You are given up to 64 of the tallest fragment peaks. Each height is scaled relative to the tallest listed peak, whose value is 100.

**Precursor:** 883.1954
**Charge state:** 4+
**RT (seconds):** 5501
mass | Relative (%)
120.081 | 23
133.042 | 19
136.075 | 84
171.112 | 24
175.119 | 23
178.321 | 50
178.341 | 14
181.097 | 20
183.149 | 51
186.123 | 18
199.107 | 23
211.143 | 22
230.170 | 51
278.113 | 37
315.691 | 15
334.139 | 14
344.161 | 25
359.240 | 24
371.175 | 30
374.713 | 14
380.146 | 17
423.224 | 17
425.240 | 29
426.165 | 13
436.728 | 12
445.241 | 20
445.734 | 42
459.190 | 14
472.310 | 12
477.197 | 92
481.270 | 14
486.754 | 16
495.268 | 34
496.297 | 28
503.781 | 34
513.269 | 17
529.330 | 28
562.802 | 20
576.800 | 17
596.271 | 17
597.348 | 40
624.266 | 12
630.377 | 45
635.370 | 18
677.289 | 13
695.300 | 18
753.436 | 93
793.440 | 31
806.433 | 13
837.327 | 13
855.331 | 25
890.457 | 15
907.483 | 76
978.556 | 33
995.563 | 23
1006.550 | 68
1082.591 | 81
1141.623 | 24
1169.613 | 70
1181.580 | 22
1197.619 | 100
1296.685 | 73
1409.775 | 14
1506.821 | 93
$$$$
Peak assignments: 175.119 is y1 +R, 359.240 is y3 +AL, 496.297 is y4 +H, 597.348 is y5 +T, 753.436 is y7 +GV, 995.563 is y9 +IE, 1082.591 is y10 +S, 1197.619 is y11 +D, 1296.685 is y12 +V, 1409.775 is y13 +I, 1506.821 is y14 +P, 630.377 is b4, 315.691 is b4^2+, 793.440 is b5 +Y, 907.483 is b6 +N, 1006.550 is b7 +V, 503.781 is b7^2+, 1169.613 is b8 +Y, 890.457 is b6-NH3, 445.241 is b6-H2O^2+, 445.734 is b6-NH3^2+, 495.268 is b7-NH3^2+, 576.800 is b8-NH3^2+, 978.556 is a7, 1141.623 is a8, 171.112 is internal-PT-CO, 181.097 is internal-PT-H2O, 183.149 is internal-PI-CO, 199.107 is internal-PT, 211.143 is internal-PI, 278.113 is internal-YN, 334.139 is internal-DFA, 371.175 is internal-C(cam)PI, 380.146 is internal-TYD, 425.240 is internal-PIVD, 426.165 is internal-YDF, 472.310 is internal-NK(tmt), 477.197 is internal-PTYD, 529.330 is internal-GNK(tmt), 624.266 is internal-PTYDF, 635.370 is internal-NK(tmt)Y, 695.300 is internal-PTYDFA, 120.081 is imm(F), 133.042 is imm(C(cam)), 136.075 is imm(Y), 230.170 is intact tag
Possible peptides:
1. TGNK(tmt)YNVYPTYDFAC(cam)PIVDSIEGVTHALR: confident
Mods: a TMT 6/10/11-plex tag on K4 and carbamidomethylation on C15; Molecular formula: C156[13C]4H242N39[15N]O48S; Theoretical neutral mass: 3528.7550 Da; Mass error: -0.7 ppm; Matched intensity: 84%; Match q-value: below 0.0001; Protein match: Bifunctional glutamate/proline--tRNA ligase (EPRS1, P07814); Position in protein: 367-395; Measured neutral mass: 3528.752 Da; Order not shown by the fragments: T1-K4, P9-C15, I21-E22, G23-V24, A27-L28

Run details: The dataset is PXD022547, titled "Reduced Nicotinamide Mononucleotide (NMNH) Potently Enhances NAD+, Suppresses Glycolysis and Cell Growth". The sample under study is from Homo sapiens. Conditions of this sample: material: cultured cells. The peptides come from proteins digested with trypsin. Fragmentation: HCD; instrument: Orbitrap Fusion Lumos.